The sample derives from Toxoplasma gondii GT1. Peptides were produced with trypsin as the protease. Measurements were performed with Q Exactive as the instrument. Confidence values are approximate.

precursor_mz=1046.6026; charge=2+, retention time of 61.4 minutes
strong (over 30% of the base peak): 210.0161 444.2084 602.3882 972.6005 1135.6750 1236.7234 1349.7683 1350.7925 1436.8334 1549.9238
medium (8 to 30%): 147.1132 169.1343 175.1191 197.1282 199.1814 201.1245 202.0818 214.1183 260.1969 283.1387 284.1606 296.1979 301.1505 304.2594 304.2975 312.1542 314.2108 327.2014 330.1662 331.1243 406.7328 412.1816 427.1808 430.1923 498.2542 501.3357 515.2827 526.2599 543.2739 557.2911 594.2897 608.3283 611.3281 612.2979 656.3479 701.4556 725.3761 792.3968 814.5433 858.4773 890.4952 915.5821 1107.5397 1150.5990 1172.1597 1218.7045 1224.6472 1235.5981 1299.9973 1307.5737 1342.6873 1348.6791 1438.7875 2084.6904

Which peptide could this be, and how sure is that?
VNSELLSLTYGTLVTQLLK
Confidence: 0.99

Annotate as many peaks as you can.
147.1132 (y1), 201.1245 (int(LS)), 202.0818 (int(NS)), 214.1183 (b2), 260.1969 (y2), 283.1387 (b3-18), 301.1505 (b3), 312.1542 (int(SEL-18)), 330.1662 (int(SEL)), 331.1243 (int(NSE)), 412.1816 (b4-18), 430.1923 (b4), 444.2084 (int(NSEL)), 501.3357 (y4), 515.2827 (a5), 526.2599 (b5-17), 543.2739 (b5), 602.3882 (y5), 701.4556 (y6), 725.3761 (b7-18), 814.5433 (y7), 915.5821 (y8), 972.6005 (y9), 1135.6750 (y10), 1218.7045 (y11-18), 1236.7234 (y11), 1436.8334 (y13), 1549.9238 (y14)

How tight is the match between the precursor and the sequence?
Error +3.8 ppm vs. calculated m/z 1046.5986.

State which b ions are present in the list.
b2, b3, b4 and b5.

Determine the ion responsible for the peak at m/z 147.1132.
What appears at m/z 147.1132 is y1, namely the last residue (K), charge 1+.